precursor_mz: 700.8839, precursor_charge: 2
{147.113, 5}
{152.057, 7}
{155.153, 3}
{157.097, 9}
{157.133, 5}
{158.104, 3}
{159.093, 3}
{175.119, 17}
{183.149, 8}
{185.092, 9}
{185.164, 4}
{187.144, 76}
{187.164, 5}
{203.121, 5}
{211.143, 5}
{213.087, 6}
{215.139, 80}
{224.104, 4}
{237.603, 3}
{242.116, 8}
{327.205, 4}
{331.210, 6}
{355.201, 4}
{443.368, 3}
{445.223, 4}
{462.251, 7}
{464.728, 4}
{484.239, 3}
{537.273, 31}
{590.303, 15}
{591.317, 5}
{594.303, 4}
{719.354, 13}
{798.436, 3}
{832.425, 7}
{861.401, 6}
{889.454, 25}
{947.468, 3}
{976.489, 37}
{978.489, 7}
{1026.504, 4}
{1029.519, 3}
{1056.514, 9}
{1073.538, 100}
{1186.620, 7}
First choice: TLLPSGLEQMGVR (99%)
Elemental formula: C60H105N17O19S; Mass error: +2.8 ppm; Matched intensity: 81%; Species: Cupriavidus metallidurans; Observed mass: 1399.753 Da
Ions assigned: y10 1073.538, b2 215.139, a2 187.144, y9 976.489, y10++ 537.273, y8 889.454, y1 175.119, y5 590.303, y6 719.354, internal PS 185.092, internal GV 157.097, y10-NH3 1056.514, internal LP-CO 183.149, y11 1186.620, y4 462.251, y7 832.425, y3 331.210, internal LP 211.143, y8++ 445.223, internal PSGLE 484.239

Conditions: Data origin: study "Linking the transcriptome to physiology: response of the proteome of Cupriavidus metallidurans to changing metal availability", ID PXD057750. Biological source: Cupriavidus metallidurans CH34. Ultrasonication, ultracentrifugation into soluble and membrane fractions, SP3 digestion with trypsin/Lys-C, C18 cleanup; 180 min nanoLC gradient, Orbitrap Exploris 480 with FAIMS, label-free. Recorded for this sample: medium: Tris-buffered mineral salt medium with sodium gluconate. Cleaved with trypsin. Data were collected with HCD fragmentation on Orbitrap Exploris 480.